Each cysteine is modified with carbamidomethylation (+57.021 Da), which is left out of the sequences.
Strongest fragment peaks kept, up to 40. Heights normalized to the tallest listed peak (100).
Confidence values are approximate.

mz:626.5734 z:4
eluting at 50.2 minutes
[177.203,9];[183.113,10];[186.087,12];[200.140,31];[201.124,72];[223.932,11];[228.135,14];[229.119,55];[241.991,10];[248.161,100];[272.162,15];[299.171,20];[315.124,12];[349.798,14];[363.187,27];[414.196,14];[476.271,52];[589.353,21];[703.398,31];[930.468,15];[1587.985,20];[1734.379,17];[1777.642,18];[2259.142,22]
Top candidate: VENALLTTIHSYTNDQNLLDTK
Confidence: 0.90
Elemental formula: C108H175N29O39
Calculated monoisotopic mass: 2502.2602 Da
Precursor mass error: +1.7 ppm
Explained intensity: 72%
Cleavages seen: 7 of 21
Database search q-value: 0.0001
Marked peaks:
[177.203,9] (n/a);[183.113,10] (n/a);[186.087,12] (int(NA));[200.140,31] (int(NL-CO));[201.124,72] (a2);[223.932,11] (n/a);[228.135,14] (int(NL));[229.119,55] (b2);[241.991,10] (n/a);[248.161,100] (y2);[272.162,15] (n/a);[299.171,20] (int(NAL));[315.124,12] (n/a);[349.798,14] (n/a);[363.187,27] (y3);[414.196,14] (b4);[476.271,52] (y4);[589.353,21] (y5);[703.398,31] (y6);[930.468,15] (n/a);[1587.985,20] (n/a);[1734.379,17] (n/a);[1777.642,18] (n/a);[2259.142,22] (n/a)

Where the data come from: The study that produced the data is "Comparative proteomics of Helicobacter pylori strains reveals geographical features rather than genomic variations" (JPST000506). Sample conditions: organism: Helicobacter pylori. Protein cleavage by trypsin.